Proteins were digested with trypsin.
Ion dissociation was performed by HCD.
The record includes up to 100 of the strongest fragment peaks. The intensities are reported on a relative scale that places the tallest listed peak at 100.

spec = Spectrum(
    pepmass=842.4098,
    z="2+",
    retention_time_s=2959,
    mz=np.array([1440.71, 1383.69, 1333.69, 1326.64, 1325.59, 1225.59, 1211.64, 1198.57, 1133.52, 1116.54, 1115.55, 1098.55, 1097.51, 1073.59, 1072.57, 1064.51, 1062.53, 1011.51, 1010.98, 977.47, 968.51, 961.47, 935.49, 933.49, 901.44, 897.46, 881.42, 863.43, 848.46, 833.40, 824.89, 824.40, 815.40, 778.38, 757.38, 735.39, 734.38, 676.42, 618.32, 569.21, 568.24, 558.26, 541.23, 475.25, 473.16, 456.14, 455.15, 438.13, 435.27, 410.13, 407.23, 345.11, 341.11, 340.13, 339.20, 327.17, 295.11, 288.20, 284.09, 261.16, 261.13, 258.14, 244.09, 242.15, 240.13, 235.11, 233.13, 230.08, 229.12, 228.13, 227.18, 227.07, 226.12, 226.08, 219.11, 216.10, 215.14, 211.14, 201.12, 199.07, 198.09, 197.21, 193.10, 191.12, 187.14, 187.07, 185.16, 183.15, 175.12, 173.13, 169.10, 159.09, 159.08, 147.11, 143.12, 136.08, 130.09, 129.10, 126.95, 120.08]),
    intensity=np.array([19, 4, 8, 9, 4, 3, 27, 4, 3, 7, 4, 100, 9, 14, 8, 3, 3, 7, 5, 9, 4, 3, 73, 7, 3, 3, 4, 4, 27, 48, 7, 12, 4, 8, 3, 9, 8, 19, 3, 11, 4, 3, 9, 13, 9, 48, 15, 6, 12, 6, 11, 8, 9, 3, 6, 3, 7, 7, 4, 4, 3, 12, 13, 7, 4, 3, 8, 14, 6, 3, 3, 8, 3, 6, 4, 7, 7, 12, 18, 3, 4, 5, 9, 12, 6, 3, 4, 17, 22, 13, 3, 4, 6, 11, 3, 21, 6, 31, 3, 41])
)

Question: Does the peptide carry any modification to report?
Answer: No, none.

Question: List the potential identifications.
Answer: QDGGDIYSGDQIFLR, 90%

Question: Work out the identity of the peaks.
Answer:
y9	1098.55
y8	935.49
b5-NH3	456.14
parent-H2O^2+	833.40
imm. F	120.08
y10	1211.64
y7	848.46
y1	175.12
imm. Y	136.08
y5	676.42
y13	1440.71
int. DI-CO	201.12
b5-H2O	455.15
int. DGG	230.08
b2	244.09
y3	435.27
b6-NH3	569.21
b5	473.16
b4-NH3	341.11
b2-NH3	227.07
y14^2+	778.38
int. DGGD	345.11
y2	288.20
int. QI	242.15
a2	216.10
int. DI	229.12
b2-H2O	226.08
b3-NH3	284.09
b6-H2O	568.24
int. IF	261.16
y12	1383.69
b4-H2O	340.13

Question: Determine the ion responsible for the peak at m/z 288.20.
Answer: The identity of the m/z 288.20 peak is y2: the last 2 residues (LR), charge 1+.

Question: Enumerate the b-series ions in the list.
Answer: b2 and b5.